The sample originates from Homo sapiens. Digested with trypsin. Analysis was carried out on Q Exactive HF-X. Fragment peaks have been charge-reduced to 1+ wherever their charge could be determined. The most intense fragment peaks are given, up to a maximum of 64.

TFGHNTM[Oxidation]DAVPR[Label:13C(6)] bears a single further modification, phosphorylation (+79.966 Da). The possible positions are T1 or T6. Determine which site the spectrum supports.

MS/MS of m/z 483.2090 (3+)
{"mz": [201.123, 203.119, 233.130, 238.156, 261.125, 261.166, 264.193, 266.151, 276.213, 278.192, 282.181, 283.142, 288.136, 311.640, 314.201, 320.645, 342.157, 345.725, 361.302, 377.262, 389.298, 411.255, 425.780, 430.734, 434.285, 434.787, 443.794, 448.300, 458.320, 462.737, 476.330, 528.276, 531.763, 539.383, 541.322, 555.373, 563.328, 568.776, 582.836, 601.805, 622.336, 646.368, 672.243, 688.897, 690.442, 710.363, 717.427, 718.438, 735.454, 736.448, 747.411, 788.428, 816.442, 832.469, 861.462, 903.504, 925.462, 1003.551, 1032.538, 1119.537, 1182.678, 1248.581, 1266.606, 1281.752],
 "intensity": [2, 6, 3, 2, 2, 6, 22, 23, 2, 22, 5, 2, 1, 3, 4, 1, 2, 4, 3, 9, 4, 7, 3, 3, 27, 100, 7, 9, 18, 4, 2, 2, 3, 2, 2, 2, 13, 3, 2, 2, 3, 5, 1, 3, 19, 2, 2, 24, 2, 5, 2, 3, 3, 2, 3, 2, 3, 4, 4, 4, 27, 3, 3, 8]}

A fit to y8 at 925.462, y10 at 1119.537 and y11 at 1266.606 is obtained with T1 and not with T6. The modification resides on T1; written in full, T[Phospho]FGHNTM[Oxidation]DAVPR[Label:13C(6)].

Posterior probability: 99%
Annotated peaks:
mz,ion
278.192,y2
377.262,y3
448.300,y4
563.328,y5
710.363,y6
925.462,y8
531.763,y9++
1119.537,y10
1266.606,y11
261.166,y2-NH3
646.368,y6-CH4SO
747.411,y7-CH4SO
861.462,y8-CH4SO
288.136,b3-H3PO4
320.645,b6-H3PO4++